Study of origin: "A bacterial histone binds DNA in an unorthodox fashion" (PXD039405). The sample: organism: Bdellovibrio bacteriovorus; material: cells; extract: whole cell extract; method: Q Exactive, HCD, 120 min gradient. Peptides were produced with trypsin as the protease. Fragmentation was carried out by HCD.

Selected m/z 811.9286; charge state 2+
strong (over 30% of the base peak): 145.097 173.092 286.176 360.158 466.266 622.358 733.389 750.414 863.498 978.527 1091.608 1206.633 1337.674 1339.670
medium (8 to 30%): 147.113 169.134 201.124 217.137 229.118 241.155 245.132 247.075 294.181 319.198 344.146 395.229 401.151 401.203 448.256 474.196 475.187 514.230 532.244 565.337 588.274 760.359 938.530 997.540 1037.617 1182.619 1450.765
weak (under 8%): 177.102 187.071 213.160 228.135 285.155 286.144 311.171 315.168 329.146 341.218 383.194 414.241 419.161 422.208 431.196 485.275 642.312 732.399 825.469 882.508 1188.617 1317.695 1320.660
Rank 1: TAIMDIDIQGVATFK
Assignment confidence: 99%
Modified residues: none | Monoisotopic mass: 1621.8385 Da | Intensity explained: 79% | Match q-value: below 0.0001 | Protein match: Guanylate kinase (gmk, P60549) | Residues: 95-109 | Species: Bdellovibrio bacteriovorus | Precursor neutral mass: 1621.843 Da
What each peak is:
* 147.113 = y1
* 294.181 = y2
* 395.229 = y3
* 466.266 = y4
* 565.337 = y5
* 622.358 = y6
* 750.414 = y7
* 863.498 = y8
* 978.527 = y9
* 1091.608 = y10
* 1206.633 = y11
* 1337.674 = y12
* 1450.765 = y13
* 173.092 = b2
* 286.176 = b3
* 532.244 = b5
* 760.359 = b7
* 448.256 = y4-H2O
* 732.399 = y7-H2O
* 733.389 = y7-NH3
* 1188.617 = y11-H2O
* 1320.660 = y12-NH3
* 514.230 = b5-H2O
* 145.097 = a2
* 201.124 = int(DI-CO)
* 217.137 = int(IM-CO)
* 228.135 = int(GVA)
* 229.118 = int(DI)
* 245.132 = int(IM)
* 247.075 = int(MD)
* 285.155 = int(QGV)
* 344.146 = int(DID)
* 360.158 = int(IMD)
* 431.196 = int(AIMD)
* 475.187 = int(MDID)